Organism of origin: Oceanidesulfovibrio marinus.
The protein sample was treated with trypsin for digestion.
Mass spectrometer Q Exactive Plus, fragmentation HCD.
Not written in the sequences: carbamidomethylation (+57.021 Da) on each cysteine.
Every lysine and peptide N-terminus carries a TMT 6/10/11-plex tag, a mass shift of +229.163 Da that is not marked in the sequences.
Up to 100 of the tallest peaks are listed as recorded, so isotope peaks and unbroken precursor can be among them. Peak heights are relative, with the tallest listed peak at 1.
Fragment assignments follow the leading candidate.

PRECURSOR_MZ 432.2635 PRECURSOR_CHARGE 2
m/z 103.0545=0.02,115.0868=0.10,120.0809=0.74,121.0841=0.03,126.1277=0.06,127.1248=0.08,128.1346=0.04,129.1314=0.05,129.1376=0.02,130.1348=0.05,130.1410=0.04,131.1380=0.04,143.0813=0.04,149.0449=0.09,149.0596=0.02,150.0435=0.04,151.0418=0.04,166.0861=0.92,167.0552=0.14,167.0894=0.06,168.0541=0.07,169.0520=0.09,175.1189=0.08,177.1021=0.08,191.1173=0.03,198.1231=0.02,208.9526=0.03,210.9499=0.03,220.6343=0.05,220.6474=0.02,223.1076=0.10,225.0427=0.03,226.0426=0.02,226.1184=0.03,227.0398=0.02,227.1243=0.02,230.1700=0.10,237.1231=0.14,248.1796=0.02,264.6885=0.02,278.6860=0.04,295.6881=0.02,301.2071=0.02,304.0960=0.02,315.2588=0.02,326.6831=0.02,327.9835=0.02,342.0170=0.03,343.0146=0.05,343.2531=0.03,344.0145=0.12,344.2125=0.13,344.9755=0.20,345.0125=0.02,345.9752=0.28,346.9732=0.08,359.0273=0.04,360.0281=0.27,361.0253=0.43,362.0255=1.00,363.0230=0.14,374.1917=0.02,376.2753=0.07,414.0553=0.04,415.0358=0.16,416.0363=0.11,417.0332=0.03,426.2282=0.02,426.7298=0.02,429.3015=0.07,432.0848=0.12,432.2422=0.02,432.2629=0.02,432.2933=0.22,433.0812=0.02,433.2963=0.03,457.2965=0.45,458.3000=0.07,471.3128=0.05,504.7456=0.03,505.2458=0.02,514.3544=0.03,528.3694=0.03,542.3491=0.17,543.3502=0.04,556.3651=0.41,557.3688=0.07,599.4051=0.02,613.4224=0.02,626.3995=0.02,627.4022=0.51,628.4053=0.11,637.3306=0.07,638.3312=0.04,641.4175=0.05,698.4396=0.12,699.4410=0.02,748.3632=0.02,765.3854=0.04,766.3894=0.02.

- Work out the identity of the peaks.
  166.0861 y(1), 223.1076 y(2), 343.2531 b(1), 471.3128 b(3), 542.3491 b(4), 641.4175 b(5), 698.4396 b(6), 315.2588 a(1), 514.3544 a(4), 613.4224 a(5), 432.2629 precursor 2+, 120.0809 immonium F, 230.1700 whole tag, 126.1277 reporter, 127.1248 reporter, 128.1346 reporter, 129.1314 reporter, 129.1376 reporter, 130.1348 reporter, 130.1410 reporter, 131.1380 reporter, 121.0841 immonium F isotope, 167.0894 y(1) isotope, 543.3502 b(4) isotope, 699.4410 b(6) isotope

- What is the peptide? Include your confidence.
  #1 IAGAVGF - good

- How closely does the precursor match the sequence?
  Calculated m/z: 432.2630; error: +1.0 ppm.